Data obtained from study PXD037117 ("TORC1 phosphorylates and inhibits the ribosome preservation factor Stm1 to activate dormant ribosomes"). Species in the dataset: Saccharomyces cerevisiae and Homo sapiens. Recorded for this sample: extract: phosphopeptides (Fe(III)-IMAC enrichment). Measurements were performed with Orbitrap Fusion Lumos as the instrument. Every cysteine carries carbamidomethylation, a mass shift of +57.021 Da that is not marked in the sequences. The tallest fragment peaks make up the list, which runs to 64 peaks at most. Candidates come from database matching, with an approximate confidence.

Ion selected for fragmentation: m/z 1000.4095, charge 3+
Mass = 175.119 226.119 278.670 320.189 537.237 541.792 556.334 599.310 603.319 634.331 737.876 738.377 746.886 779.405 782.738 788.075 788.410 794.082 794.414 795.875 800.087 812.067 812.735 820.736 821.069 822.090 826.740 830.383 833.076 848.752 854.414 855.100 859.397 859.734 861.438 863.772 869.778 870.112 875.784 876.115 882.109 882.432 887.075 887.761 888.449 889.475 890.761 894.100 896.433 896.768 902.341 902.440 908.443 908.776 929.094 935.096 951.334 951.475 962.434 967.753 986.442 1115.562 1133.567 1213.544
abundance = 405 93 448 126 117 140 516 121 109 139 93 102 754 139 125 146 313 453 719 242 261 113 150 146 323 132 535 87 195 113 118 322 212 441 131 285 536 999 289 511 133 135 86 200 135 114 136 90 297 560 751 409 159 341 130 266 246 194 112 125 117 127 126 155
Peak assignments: -
Peptide call: no confident match